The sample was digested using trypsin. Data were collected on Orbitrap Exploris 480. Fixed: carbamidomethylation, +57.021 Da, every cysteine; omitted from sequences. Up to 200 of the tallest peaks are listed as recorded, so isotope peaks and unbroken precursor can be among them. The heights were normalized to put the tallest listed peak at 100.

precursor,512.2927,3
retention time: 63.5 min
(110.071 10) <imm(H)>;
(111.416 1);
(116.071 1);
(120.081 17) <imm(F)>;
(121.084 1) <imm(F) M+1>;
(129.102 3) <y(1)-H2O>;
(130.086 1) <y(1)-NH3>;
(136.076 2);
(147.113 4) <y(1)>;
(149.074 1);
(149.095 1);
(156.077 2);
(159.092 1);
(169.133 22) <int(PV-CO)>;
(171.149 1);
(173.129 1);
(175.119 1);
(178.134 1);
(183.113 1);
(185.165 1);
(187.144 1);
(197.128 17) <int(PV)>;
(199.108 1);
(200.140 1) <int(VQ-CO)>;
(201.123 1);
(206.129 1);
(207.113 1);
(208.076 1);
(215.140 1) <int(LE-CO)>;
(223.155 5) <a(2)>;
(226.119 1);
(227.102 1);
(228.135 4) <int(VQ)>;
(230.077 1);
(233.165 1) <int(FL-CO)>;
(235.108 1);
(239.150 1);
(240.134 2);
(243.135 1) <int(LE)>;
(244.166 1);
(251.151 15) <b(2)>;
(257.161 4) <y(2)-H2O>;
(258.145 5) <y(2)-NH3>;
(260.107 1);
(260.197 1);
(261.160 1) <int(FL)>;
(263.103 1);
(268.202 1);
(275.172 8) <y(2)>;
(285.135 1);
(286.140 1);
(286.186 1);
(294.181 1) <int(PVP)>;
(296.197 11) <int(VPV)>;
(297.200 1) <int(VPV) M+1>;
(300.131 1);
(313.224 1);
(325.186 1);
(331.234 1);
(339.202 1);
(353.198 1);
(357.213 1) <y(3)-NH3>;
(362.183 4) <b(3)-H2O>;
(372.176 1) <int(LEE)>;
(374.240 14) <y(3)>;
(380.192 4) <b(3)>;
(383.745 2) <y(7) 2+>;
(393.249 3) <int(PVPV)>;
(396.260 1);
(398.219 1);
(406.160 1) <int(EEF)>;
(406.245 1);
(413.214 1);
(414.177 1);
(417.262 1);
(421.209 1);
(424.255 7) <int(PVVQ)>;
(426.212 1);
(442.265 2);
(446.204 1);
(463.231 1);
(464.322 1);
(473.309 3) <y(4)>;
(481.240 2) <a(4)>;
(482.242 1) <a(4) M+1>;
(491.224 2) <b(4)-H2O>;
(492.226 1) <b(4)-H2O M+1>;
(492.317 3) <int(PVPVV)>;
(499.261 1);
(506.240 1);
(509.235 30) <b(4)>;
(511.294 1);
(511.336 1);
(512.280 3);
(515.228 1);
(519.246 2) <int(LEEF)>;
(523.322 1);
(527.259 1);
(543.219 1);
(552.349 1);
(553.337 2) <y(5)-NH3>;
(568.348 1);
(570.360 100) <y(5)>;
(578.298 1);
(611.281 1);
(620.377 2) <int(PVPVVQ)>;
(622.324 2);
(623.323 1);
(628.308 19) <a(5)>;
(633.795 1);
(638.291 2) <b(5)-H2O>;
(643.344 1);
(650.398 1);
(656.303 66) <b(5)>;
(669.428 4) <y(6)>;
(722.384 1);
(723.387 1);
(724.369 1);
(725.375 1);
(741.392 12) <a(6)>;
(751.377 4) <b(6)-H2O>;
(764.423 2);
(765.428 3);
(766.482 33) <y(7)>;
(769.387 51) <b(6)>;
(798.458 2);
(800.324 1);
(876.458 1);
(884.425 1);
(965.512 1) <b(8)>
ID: HLEEFLPVPVVQK - confident, 99%
Modified residues: none
Elemental formula: C73H115N17O19
Precursor error: +0.5 ppm
Explained intensity: 88%
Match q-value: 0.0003
Observed mass: 1533.856 Da
Residues the ladder does not order: H1-L2